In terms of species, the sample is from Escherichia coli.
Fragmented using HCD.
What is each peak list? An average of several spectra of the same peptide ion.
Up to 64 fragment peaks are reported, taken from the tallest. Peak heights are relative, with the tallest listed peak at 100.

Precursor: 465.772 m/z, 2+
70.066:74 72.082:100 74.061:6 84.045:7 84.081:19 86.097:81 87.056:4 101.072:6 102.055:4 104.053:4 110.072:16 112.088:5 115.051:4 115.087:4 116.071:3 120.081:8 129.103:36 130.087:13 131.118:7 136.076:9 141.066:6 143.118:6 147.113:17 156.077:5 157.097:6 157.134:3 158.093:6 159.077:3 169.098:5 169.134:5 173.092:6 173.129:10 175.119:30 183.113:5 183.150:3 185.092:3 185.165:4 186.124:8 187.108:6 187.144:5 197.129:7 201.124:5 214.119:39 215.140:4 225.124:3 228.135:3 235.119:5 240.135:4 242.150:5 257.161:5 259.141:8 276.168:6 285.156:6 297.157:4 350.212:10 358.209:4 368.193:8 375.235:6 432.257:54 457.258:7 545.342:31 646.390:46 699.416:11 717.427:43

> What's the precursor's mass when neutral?
929.529 Da, found by subtracting 1.00728 from the m/z and multiplying the difference by 2.

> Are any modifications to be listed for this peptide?
Modifications to report: none.

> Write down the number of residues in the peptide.
A total of 10 residues.

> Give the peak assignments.
175.119 -> y1, 276.168 -> y2, 375.235 -> y3, 432.257 -> y4, 545.342 -> y5, 646.390 -> y6, 717.427 -> y7, 115.051 -> b2, 214.119 -> b3, 285.156 -> b4, 158.093 -> y1-NH3, 259.141 -> y2-NH3, 358.209 -> y3-NH3, 699.416 -> y7-H2O, 350.212 -> y7-H2O++, 368.193 -> b5-H2O, 87.056 -> a2, 186.124 -> a3, 257.161 -> a4, 457.258 -> prec-NH3++, 129.103 -> internal GV-CO, 157.097 -> internal GV, 173.092 -> internal AT, 173.129 -> internal VT-CO, 183.113 -> internal VT-H2O, 187.144 -> internal TI-CO, 197.129 -> internal TI-H2O, 201.124 -> internal VT, 215.140 -> internal TI, 228.135 -> internal GVA, 72.082 -> imm V, 74.061 -> imm T, 86.097 -> imm L/I, 112.088 -> imm R-NH3

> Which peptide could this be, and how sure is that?
1. GGVATIGVTR (99%)

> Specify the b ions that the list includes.
b2, b3 and b4.

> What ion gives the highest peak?
At m/z 72.082: imm V, corresponding to the immonium ion of valine.

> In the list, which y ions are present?
y1, y2, y3, y4, y5, y6 and y7.